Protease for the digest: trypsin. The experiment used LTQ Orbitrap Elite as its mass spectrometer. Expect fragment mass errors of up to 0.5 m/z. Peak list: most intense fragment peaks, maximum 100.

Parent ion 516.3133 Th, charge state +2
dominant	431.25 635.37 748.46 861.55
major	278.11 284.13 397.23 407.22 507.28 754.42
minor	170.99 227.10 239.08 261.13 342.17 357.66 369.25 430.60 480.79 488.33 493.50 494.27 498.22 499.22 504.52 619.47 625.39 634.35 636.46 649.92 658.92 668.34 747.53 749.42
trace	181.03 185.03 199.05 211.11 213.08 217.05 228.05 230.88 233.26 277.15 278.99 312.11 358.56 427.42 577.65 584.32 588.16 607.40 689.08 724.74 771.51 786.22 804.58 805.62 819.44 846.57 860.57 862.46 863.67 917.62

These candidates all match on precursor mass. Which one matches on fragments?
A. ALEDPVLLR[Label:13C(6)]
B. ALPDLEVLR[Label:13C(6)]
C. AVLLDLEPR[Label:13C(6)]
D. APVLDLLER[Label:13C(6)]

Choose C, AVLLDLEPR[Label:13C(6)].

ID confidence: 0.99
Fragment matches:
181.03 → y1 +R[Label:13C(6)]
278.11 → y2 +P
407.22 → y3 +E
635.37 → y5 +DL
748.46 → y6 +L
861.55 → y7 +L
431.25 → y7++
480.79 → y8++ +V
170.99 → b2 +AV
284.13 → b3 +L
397.23 → b4 +L
625.39 → b6 +DL
754.42 → b7 +E
494.27 → b5-H2O
607.40 → b6-H2O
369.25 → a4
507.28 → parent-H2O++
636.46 → y5 M+1
749.42 → y6 M+1
862.46 → y7 M+1